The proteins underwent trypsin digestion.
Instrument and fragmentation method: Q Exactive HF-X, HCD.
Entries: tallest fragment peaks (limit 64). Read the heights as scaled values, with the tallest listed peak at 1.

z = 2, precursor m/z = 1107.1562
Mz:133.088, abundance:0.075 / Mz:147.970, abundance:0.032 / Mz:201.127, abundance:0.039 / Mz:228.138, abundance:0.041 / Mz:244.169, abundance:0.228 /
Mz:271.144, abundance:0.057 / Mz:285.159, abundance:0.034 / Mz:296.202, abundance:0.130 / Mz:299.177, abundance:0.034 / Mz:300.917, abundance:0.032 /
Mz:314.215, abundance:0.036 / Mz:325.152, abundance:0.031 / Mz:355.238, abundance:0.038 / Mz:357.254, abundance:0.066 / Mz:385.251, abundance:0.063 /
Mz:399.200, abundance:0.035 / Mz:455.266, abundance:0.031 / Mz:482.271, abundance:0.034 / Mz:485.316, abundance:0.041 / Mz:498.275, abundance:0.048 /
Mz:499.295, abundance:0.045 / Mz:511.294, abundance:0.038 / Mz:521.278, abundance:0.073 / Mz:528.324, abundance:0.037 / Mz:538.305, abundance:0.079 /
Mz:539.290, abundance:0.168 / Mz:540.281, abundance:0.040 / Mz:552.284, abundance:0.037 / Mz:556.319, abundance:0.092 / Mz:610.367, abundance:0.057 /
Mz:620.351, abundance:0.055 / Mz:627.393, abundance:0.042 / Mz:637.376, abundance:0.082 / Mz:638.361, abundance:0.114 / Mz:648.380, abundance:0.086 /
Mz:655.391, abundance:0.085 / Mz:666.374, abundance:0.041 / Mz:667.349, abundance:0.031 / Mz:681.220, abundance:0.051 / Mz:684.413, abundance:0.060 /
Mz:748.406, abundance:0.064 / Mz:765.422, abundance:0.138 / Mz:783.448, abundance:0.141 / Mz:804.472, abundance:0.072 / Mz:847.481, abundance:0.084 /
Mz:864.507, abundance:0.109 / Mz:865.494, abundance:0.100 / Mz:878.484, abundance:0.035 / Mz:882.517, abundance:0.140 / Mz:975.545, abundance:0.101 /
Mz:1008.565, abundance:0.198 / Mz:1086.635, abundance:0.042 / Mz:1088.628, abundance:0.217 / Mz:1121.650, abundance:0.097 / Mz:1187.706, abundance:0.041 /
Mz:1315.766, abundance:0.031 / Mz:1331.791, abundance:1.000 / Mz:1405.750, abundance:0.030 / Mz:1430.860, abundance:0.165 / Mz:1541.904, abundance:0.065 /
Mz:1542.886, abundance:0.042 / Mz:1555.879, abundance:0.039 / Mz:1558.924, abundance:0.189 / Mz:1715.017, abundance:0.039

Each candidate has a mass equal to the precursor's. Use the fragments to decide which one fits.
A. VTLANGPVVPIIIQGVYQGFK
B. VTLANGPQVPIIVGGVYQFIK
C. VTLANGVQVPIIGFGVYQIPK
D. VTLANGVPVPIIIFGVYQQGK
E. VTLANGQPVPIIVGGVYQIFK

Option C: VTLANGVQVPIIGFGVYQIPK.

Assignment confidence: 0.99
Peak assignments: b_2 (201.127), internal VQ (228.138), y_2 (244.169), internal NGV (271.144), internal GVQ (285.159), b_3-H2O (296.202), internal LAN (299.177), b_3 (314.215), y_3 (357.254), b_4 (385.251), b_5-NH3 (482.271), y_4 (485.316), b_5 (499.295), a_6 (528.324), b_6-H2O (538.305), b_6-NH3 (539.290), b_6 (556.319), a_7 (627.393), b_7-H2O (637.376), b_7-NH3 (638.361), y_5 (648.380), b_7 (655.391), b_8 (783.448), y_7 (804.472), b_9-H2O (864.507), b_9-NH3 (865.494), b_9 (882.517), y_9 (1008.565), y_10 (1121.650), y_12 (1331.791), y_13 (1430.860), y_14-NH3 (1541.904), y_14 (1558.924), y_16 (1715.017)